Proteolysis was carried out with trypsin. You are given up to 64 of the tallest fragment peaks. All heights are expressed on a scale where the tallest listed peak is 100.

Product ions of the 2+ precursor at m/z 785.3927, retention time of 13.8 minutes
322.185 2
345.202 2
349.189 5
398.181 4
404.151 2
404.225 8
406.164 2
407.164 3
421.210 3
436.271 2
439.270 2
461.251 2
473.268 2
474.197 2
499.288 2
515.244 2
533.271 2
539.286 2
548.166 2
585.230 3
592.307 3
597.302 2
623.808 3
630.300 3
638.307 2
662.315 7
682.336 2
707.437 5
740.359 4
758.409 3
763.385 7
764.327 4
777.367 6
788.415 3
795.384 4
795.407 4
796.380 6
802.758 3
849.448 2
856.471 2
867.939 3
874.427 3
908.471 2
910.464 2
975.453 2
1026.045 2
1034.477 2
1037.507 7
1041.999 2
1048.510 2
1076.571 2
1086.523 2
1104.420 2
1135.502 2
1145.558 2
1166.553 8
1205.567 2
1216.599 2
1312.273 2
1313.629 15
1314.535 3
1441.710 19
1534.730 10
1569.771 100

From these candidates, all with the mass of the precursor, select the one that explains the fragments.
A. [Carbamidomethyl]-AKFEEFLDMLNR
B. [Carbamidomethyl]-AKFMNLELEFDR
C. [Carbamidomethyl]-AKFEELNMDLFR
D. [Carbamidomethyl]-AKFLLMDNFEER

Choice C ([Carbamidomethyl]-AKFEELNMDLFR).

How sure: highly likely
Fragment ions:
322.185: y2 +FR
795.384: y6
908.471: y7 +L
1037.507: y8 +E
1166.553: y9 +E
1313.629: y10 +F
1441.710: y11 +K
404.225: b3 +[Carbamidomethyl]-AKF
533.271: b4 +E
662.315: b5 +E
1135.502: b9
777.367: y6-H2O
1569.771: precursor
406.164: int(FEE)